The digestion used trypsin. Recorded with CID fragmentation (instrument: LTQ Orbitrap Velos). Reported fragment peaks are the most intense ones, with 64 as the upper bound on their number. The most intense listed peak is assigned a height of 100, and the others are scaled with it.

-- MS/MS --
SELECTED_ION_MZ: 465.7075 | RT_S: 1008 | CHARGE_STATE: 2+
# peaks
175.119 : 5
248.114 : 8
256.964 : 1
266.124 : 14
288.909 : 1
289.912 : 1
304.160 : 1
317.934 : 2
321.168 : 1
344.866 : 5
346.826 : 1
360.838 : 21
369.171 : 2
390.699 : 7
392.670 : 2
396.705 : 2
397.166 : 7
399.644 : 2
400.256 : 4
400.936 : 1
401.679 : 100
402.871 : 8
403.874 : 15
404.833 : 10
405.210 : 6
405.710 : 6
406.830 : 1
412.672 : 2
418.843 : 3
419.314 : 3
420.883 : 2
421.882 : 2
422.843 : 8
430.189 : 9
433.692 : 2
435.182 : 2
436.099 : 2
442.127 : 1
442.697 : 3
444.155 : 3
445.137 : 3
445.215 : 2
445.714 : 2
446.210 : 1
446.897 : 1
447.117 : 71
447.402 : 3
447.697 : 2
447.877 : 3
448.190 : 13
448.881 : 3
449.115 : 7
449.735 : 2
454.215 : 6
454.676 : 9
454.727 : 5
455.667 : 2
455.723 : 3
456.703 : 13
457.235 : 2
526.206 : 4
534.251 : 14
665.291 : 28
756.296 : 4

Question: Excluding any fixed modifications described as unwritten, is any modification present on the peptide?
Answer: No, there is none to report.

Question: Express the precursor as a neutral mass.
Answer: 929.400 Da, where the mass equals 2 times (m/z − 1.00728).

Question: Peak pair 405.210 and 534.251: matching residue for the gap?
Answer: Here the gap is 129.041, a match for glutamate (E) with its residue mass of 129.043.

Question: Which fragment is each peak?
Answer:
175.119,y1 +R
304.160,y2 +E
405.210,y3 +T
534.251,y4 +E
665.291,y5 +M
401.679,y6++ +H
430.189,y7++ +G
266.124,b3 +AGH
397.166,b4 +M
526.206,b5 +E
756.296,b7 +TE
392.670,y6-H2O++
248.114,b3-H2O
369.171,a4
456.703,p-H2O++

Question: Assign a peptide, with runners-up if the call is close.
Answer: AGHMETER
Posterior probability: 0.99